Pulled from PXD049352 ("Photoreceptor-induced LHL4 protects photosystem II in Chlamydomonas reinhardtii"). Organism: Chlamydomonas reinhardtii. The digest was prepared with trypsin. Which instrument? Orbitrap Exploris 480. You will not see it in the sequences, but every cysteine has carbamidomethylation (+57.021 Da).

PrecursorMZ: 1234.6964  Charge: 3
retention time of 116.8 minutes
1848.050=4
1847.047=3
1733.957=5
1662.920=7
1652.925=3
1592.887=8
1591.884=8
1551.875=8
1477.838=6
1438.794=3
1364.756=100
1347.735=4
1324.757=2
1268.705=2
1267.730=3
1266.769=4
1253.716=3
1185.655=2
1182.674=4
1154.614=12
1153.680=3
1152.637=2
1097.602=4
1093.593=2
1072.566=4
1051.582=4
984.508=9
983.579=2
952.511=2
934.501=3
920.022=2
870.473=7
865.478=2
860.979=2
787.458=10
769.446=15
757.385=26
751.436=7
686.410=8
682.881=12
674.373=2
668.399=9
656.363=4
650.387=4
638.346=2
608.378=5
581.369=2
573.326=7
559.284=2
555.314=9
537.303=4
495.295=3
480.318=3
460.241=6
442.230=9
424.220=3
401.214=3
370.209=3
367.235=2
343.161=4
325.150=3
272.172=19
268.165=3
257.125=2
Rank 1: TGTTVLLTPVGLIGGSTTSVIAANIPIGLNLPTSAEPR
Confidence: 99%
Theoretical neutral mass: 3701.0615 Da; Precursor mass error: +1.6 ppm; Cleavages seen: 21 of 37; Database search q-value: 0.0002; Source protein: FAS1 domain-containing protein (CHLRE_12g492600v5, A8JDR9); Location: 271-308; Taxon: Chlamydomonas reinhardtii; Observed mass: 3701.067 Da; Residues the ladder does not order: T1-V5, P9-V10, G11-L12, G14-V20, P26-I27, P32-T33, S34-A35, P37-R38
Fragment annotation: 257.125 -> internal AAN, 268.165 -> internal PIG, 272.172 -> y2, 343.161 -> b4-H2O, 367.235 -> internal PVGL, 370.209 -> internal IAAN, 401.214 -> y3, 442.230 -> b5-H2O, 460.241 -> b5, 480.318 -> internal PVGLI, 495.295 -> internal PIGLN, 555.314 -> b6-H2O, 559.284 -> y5, 573.326 -> b6, 608.378 -> internal PIGLNL, 668.399 -> b7-H2O, 674.373 -> y13-NH3 2+, 682.881 -> y13 2+, 686.410 -> b7, 757.385 -> y7, 769.446 -> b8-H2O, 787.458 -> b8, 870.473 -> y8, 983.579 -> b10, 984.508 -> y9, 1097.602 -> y10, 1152.637 -> y23-H2O 2+, 1153.680 -> b12, 1154.614 -> y11, 1266.769 -> b13, 1347.735 -> y13-NH3, 1364.756 -> y13, 1477.838 -> y14, 1591.884 -> y15, 1592.887 -> y15 M+1, 1662.920 -> y16, 1733.957 -> y17, 1847.047 -> y18, 1848.050 -> y18 M+1